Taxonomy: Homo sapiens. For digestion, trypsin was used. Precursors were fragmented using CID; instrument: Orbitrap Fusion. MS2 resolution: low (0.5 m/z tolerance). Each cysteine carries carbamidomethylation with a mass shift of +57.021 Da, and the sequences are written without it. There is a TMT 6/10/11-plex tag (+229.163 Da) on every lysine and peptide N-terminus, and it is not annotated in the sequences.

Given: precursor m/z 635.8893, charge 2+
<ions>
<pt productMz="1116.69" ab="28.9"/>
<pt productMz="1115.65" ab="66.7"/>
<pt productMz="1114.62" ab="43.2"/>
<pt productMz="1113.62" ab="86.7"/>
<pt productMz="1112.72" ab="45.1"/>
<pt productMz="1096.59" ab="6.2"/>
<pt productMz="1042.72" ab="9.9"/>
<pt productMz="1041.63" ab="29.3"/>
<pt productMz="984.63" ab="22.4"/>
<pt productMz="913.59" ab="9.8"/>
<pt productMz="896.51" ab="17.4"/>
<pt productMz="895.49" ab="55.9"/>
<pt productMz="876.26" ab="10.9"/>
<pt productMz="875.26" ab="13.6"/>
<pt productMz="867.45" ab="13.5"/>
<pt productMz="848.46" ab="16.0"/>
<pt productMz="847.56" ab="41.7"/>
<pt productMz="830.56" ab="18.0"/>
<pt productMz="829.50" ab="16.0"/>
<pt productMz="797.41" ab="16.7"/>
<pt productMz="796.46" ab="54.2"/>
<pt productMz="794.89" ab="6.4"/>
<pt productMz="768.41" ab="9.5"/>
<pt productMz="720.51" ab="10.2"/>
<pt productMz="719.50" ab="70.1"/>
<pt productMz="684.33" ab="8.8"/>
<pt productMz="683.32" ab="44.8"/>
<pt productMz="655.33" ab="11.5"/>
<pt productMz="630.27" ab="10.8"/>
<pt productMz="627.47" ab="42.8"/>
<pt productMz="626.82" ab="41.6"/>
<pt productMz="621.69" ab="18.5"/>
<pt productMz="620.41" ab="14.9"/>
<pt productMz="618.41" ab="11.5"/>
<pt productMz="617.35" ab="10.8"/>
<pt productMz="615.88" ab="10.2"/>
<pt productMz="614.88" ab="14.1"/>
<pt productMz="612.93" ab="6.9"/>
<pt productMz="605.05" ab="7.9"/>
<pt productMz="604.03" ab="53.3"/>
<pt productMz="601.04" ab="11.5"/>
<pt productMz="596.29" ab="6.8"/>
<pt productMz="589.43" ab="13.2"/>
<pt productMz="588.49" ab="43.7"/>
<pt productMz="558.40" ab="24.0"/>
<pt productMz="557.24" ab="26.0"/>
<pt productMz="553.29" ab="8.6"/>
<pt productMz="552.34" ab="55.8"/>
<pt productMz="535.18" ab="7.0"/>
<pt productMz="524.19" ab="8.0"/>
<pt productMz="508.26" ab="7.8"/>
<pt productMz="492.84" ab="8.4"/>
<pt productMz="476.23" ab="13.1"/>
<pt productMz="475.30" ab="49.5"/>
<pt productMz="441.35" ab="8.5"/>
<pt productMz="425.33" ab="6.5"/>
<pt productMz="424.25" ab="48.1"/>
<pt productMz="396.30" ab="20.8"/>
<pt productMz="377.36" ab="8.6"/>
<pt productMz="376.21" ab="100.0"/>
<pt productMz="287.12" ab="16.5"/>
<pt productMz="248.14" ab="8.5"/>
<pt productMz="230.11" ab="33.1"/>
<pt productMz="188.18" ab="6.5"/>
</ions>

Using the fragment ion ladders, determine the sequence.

Converting the precursor at m/z 635.8893 (2+) to neutral mass gives 1269.764 Da.

For the y series, read from the C-terminus and start from water plus a proton (19.018):
y1 376.21: +357.19 = K(+229.16)
y2 475.30: +99.09 = V
y3 588.49: +113.19 = L/I
y4 719.50: +131.01 = M
y5 847.56: +128.06 = Q
y6 984.63: +137.07 = H
Mass difference, last y ion to MH+: 286.14 = G with the terminal +229.16

b ladder from the N-terminus, baseline proton = 1.007:
b1 287.12: +286.11 = G with the terminal +229.16
b2 424.25: +137.13 = H
b3 552.34: +128.09 = Q
b4 683.32: +130.98 = M
b5 796.46: +113.14 = L/I
b6 895.49: +99.03 = V
Difference between MH+ less water and the last b ion: 357.27 = K(+229.16)

So the match is GHQMLVK, and its mass works out to 1269.763 Da. The masses do not tell L from I, so that choice is not read from the ladders.

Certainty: 0.99
Explained peaks:
mz,ion
376.21,y1
475.30,y2
588.49,y3
719.50,y4
847.56,y5
984.63,y6
492.84,y6(2+)
287.12,b1
424.25,b2
552.34,b3
683.32,b4
796.46,b5
895.49,b6
829.50,y5-18
830.56,y5-17
535.18,b3-17
396.30,a2
524.19,a3
655.33,a4
768.41,a5
626.82,parent-18(2+)
377.36,y1 13C
425.33,b2 13C
476.23,y2 13C
553.29,b3 13C
589.43,y3 13C
684.33,b4 13C
720.51,y4 13C
797.41,b5 13C
848.46,y5 13C
896.51,b6 13C